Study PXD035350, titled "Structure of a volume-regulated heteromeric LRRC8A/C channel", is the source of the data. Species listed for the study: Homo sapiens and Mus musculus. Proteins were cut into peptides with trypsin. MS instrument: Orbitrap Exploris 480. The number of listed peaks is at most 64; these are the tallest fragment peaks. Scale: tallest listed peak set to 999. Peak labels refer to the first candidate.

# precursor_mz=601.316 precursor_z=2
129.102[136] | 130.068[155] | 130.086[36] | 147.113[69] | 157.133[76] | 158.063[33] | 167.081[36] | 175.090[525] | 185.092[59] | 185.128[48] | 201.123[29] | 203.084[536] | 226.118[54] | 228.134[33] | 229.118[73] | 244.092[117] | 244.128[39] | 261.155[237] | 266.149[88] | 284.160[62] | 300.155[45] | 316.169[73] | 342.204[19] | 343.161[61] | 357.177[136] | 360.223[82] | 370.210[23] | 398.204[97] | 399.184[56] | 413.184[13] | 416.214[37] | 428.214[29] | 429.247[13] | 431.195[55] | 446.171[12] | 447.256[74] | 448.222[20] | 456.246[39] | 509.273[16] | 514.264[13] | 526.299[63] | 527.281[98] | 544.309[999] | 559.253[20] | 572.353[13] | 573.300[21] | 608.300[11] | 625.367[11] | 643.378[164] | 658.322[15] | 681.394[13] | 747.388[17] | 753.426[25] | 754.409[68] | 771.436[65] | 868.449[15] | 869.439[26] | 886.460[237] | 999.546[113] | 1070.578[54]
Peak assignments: 544.309 (y5), 203.084 (b2), 175.090 (a2), 261.155 (y2), 886.460 (y8), 643.378 (y6), 357.177 (int LDQ), 129.102 (y1-H2O), 244.092 (int DQ), 999.546 (y9), 527.281 (y5-NH3), 398.204 (int PSVN), 266.149 (int VPS-H2O), 360.223 (y3), 157.133 (int AL-CO), 447.256 (y4), 229.118 (int LD), 316.169 (b3), 147.113 (y1), 754.409 (y7-NH3), 771.436 (y7), 526.299 (y5-H2O), 284.160 (int VPS), 343.161 (int DQV), 185.092 (int PS), 431.195 (b4), 1070.578 (y10), 185.128 (int AL), 300.155 (int ALD), 456.246 (int LDQV), 244.128 (y2-NH3), 130.086 (y1-NH3), 167.081 (int PS-H2O), 228.134 (int QV), 201.123 (int LD-CO), 428.214 (int ALDQ), 869.439 (y8-NH3), 753.426 (y7-H2O), 559.253 (b5), 658.322 (b6), 868.449 (y8-H2O), 413.184 (b4-H2O), 429.247 (y4-H2O), 625.367 (y6-H2O)
Hits: {"MALDQVPSVNK": "99%"}
Formula: C51H88N14O17S; Calculated mass: 1200.6173 Da; Intensity explained: 90%; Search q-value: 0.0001; Protein: Intraflagellar transport protein 88 homolog (IFT88, Q13099); Measured neutral mass: 1200.617 Da